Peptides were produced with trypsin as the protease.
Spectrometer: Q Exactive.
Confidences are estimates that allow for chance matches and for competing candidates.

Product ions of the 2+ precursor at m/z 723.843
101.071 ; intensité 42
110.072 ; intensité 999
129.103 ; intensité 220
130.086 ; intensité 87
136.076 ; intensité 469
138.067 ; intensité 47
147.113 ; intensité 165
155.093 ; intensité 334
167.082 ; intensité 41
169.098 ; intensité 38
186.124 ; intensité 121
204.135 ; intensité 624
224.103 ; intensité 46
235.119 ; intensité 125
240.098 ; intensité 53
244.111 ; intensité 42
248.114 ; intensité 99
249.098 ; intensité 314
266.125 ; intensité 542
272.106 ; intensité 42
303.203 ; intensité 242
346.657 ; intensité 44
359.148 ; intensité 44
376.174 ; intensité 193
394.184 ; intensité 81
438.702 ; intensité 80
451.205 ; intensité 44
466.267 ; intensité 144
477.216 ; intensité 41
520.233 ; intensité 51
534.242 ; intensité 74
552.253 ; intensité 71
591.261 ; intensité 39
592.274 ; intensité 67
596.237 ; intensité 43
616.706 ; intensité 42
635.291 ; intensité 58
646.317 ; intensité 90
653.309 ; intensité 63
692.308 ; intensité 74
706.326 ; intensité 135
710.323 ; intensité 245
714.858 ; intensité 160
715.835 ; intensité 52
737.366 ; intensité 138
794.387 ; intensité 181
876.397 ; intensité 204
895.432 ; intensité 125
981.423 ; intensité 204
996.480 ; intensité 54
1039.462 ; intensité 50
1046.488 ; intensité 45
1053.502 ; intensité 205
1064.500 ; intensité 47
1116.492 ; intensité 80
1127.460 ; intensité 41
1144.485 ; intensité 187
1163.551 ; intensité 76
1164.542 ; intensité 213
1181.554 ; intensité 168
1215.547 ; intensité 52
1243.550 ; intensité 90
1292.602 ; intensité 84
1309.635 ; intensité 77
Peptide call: HQQGTTGPC[+71.0371]YVGK (99%)
Modified residues: propionamide on C9 | Elemental formula: C61H95N19O20S | Monoisotopic mass: 1445.6721 Da | Matched intensity: 77% | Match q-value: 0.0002 | Order not shown by the fragments: H1-Q2, P8-C9
Fragment ions: immonium Q at 101.071, immonium H at 110.072, y1-H2O+ at 129.103, y1-NH3+ at 130.086, immonium Y at 136.076, y1+ at 147.113, y2-H2O+ at 186.124, y2+ at 204.135, internal PC[+71.0371]-CO at 244.111, b2-H2O+ at 248.114, b2-NH3+ at 249.098, b2+ at 266.125, internal PC[+71.0371] at 272.106, y3+ at 303.203, b7-H2O++ at 346.657, b3-H2O+ at 376.174, b3+ at 394.184, b4+ at 451.205, y4+ at 466.267, b5-H2O+ at 534.242, b5+ at 552.253, internal PC[+71.0371]YVG at 591.261, b6-H2O+ at 635.291, b7-H2O+ at 692.308, b7+ at 710.323, y6+ at 737.366, y7+ at 794.387, y8+ at 895.432, b9+ at 981.423, y9+ at 996.480, y10+ at 1053.502, a10+ at 1116.492, b10-NH3+ at 1127.460, b10+ at 1144.485, y11-H2O+ at 1163.551, y11-NH3+ at 1164.542, y11+ at 1181.554, b11+ at 1243.550, y12-NH3+ at 1292.602